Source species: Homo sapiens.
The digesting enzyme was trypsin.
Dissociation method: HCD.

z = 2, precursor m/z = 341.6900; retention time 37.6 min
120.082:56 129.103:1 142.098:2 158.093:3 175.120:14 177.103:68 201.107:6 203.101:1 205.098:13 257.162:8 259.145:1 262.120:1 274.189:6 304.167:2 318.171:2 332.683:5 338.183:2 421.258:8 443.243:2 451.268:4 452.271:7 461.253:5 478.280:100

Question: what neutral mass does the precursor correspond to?
681.365 Da, from (m/z − 1.00728) × 2.

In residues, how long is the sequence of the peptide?
Number of residues: 6.

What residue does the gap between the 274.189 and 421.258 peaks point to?
A gap of 147.069 fits phenylalanine (F), residue mass 147.068.

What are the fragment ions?
175.120 = y1, 274.189 = y2, 421.258 = y3, 478.280 = y4, 205.098 = b2, 262.120 = b3, 158.093 = y1-NH3, 257.162 = y2-NH3, 461.253 = y4-NH3, 177.103 = a2, 332.683 = precursor-H2O 2+, 304.167 = GFV internal, 120.082 = imm(F)

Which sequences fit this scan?
1. GFGFVR (prob. 90%)

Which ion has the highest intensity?
Identity of m/z 478.280: y4 - the last 4 residues (GFVR), charge 1+.

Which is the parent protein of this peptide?
Polyadenylate-binding protein 5 (PABPC5, Q96DU9), residues 240 to 245; number of other genes with the same peptide: 1.

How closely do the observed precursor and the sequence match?
Error +8.2 ppm vs. calculated m/z 341.6872.